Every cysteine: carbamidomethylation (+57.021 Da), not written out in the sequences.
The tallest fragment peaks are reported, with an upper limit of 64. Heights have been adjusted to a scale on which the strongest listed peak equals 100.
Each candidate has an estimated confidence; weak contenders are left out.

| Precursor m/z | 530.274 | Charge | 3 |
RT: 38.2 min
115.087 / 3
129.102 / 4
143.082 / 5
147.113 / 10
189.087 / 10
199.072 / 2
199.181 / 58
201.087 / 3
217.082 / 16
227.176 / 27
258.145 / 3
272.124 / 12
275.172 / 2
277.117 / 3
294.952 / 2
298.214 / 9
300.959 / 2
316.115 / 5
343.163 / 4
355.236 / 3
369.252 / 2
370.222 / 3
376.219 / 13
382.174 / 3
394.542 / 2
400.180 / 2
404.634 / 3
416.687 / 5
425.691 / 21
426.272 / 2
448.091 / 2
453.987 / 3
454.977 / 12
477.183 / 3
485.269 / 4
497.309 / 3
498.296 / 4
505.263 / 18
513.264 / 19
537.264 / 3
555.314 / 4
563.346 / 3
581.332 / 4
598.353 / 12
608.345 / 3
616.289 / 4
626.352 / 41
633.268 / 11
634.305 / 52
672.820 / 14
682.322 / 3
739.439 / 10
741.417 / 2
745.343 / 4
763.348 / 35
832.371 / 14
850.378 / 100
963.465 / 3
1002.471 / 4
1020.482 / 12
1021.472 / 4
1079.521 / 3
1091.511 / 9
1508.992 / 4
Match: LIAAEAGLSEEETQK, confident
Modified residues: none
Calculated monoisotopic mass: 1587.7992 Da
Protein match: Homeodomain-only protein (HOPX, Q9BPY8)
Organism: Homo sapiens
Peak labels: AA-CO internal at 115.09; y1-H2O at 129.10; AA internal at 143.08; y1 at 147.11; SE-CO internal at 189.09; SE-H2O internal at 199.07; a2 at 199.18; AE internal at 201.09; SE internal at 217.08; b2 at 227.18; y2-NH3 at 258.15; AAE internal at 272.12; y2 at 275.17; b3 at 298.21; AAEA internal at 343.16; b4 at 369.25; y3 at 376.22; y6^2 at 382.17; y7-H2O^2 at 416.69; y7^2 at 425.69; b5 at 498.30; y4 at 505.26; y10-H2O^2 at 537.26; a7 at 598.35; b7-H2O at 608.35; y5-H2O at 616.29; b7 at 626.35; y5 at 634.31; y13-H2O^2 at 672.82; b8 at 739.44; y6-H2O at 745.34; y6 at 763.35; y7-H2O at 832.37; y7 at 850.38; y8 at 963.47; y9-H2O at 1002.47; y9 at 1020.48; y10 at 1091.51

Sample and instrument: The material is from Homo sapiens. These are HCD spectra.